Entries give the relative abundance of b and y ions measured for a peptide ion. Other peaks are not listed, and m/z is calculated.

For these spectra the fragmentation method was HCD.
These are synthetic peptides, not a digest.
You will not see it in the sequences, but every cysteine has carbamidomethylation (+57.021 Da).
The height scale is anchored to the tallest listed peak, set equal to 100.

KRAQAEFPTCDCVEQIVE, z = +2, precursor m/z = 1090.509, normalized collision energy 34
<pre>
1563.704 ... 3 [b13]
1304.605 ... 14 [b11]
1029.548 ... 7 [b9]
1016.983 ... 10 [b17^2+]
967.448 ... 30 [b16^2+]
928.500 ... 8 [b8]
910.906 ... 100 [b15^2+]
846.877 ... 68 [b14^2+]
831.447 ... 99 [b7]
782.356 ... 36 [b13^2+]
732.822 ... 40 [b12^2+]
684.379 ... 68 [b6]
652.806 ... 17 [b11^2+]
555.336 ... 17 [b5]
488.271 ... 3 [y4]
484.299 ... 11 [b4]
360.213 ... 3 [y3]
356.240 ... 2 [b3]
285.203 ... 7 [b2]
247.129 ... 21 [y2]
148.060 ... 13 [y1]
</pre>

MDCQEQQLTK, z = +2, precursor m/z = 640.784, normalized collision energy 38
<pre>
1149.521 ... 18 [y9]
1034.494 ... 23 [y8]
874.463 ... 23 [y7]
746.404 ... 52 [y6]
664.207 ... 5 [b5]
617.362 ... 25 [y5]
535.164 ... 4 [b4]
489.303 ... 37 [y4]
407.105 ... 31 [b3]
361.245 ... 51 [y3]
248.160 ... 100 [y2]
247.075 ... 44 [b2]
147.113 ... 54 [y1]
</pre>

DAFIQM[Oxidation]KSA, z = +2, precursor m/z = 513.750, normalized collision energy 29
<pre>
937.445 ... 2 [b8]
850.413 ... 1 [b7]
840.428 ... 24 [y7]
722.318 ... 3 [b6]
693.360 ... 63 [y6]
580.276 ... 62 [y5]
575.282 ... 2 [b5]
469.226 ... 3 [b8^2+]
452.217 ... 35 [y4]
447.224 ... 13 [b4]
425.710 ... 3 [b7^2+]
420.718 ... 43 [y7^2+]
347.184 ... 14 [y6^2+]
334.140 ... 100 [b3]
305.182 ... 19 [y3]
290.642 ... 3 [y5^2+]
187.071 ... 51 [b2]
177.087 ... 13 [y2]
</pre>

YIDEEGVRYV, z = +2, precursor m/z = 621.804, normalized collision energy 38
<pre>
1079.537 ... 13 [y9]
966.453 ... 100 [y8]
851.426 ... 35 [y7]
722.383 ... 23 [y6]
593.341 ... 35 [y5]
536.319 ... 4 [y4]
437.251 ... 8 [y3]
392.182 ... 6 [b3]
281.150 ... 5 [y2]
277.155 ... 9 [b2]
</pre>

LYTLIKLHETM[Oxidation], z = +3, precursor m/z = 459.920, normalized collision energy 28
<pre>
1000.550 ... 6 [y8]
887.466 ... 23 [y7]
774.381 ... 20 [y6]
732.465 ... 2 [b6]
646.286 ... 10 [y5]
632.834 ... 67 [y10^2+]
551.302 ... 100 [y9^2+]
533.202 ... 10 [y4]
500.778 ... 19 [y8^2+]
491.286 ... 4 [b4]
444.236 ... 17 [y7^2+]
396.144 ... 3 [y3]
387.694 ... 3 [y6^2+]
378.202 ... 7 [b3]
277.155 ... 16 [b2]
267.101 ... 20 [y2]
166.053 ... 22 [y1]
</pre>

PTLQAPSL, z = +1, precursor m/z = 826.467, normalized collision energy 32
<pre>
695.372 ... 5 [b7]
628.366 ... 2 [y6]
608.340 ... 6 [b6]
515.282 ... 4 [y5]
511.287 ... 90 [b5]
440.250 ... 100 [b4]
387.224 ... 29 [y4]
316.187 ... 74 [y3]
312.192 ... 27 [b3]
219.134 ... 6 [y2]
199.108 ... 33 [b2]
</pre>

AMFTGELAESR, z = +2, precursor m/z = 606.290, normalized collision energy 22
<pre>
1009.495 ... 60 [y9]
950.429 ... 2 [b9]
862.427 ... 68 [y8]
821.386 ... 4 [b8]
761.379 ... 75 [y7]
750.349 ... 7 [b7]
704.357 ... 16 [y6]
637.265 ... 8 [b6]
575.315 ... 27 [y5]
570.771 ... 10 [y10^2+]
508.222 ... 5 [b5]
505.251 ... 100 [y9^2+]
462.231 ... 33 [y4]
451.201 ... 22 [b4]
431.717 ... 4 [y8^2+]
391.194 ... 17 [y3]
350.153 ... 29 [b3]
262.151 ... 15 [y2]
203.085 ... 63 [b2]
175.119 ... 3 [y1]
</pre>

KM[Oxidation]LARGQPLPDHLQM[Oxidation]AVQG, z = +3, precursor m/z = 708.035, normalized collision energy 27
<pre>
1111.520 ... 7 [y10]
1011.577 ... 5 [b9]
997.501 ... 4 [y18^2+]
960.003 ... 100 [b17^2+]
923.983 ... 4 [y17^2+]
910.469 ... 45 [b16^2+]
874.950 ... 11 [b15^2+]
801.440 ... 25 [b7]
737.403 ... 18 [b13^2+]
680.861 ... 13 [b12^2+]
612.332 ... 2 [b11^2+]
506.292 ... 29 [b9^2+]
449.750 ... 5 [b8^2+]
401.224 ... 5 [b7^2+]
374.203 ... 2 [y4]
303.166 ... 11 [y3]
204.098 ... 62 [y2]
</pre>

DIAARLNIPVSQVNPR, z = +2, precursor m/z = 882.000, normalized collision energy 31
<pre>
1491.828 ... 6 [b14]
1377.785 ... 3 [b13]
1278.716 ... 2 [b12]
1236.706 ... 7 [y11]
1150.658 ... 2 [b11]
1123.622 ... 6 [y10]
1063.626 ... 3 [b10]
1009.579 ... 4 [y9]
896.495 ... 33 [y8]
867.505 ... 16 [b8]
824.486 ... 100 [y15^2+]
767.944 ... 6 [y14^2+]
754.421 ... 3 [b7]
732.426 ... 2 [y13^2+]
700.374 ... 3 [y6]
696.907 ... 2 [y12^2+]
640.378 ... 1 [b6]
527.294 ... 7 [b5]
485.283 ... 2 [y4]
482.782 ... 2 [b9^2+]
386.215 ... 3 [y3]
371.193 ... 3 [b4]
300.155 ... 7 [b3]
272.172 ... 13 [y2]
229.118 ... 4 [b2]
175.119 ... 4 [y1]
</pre>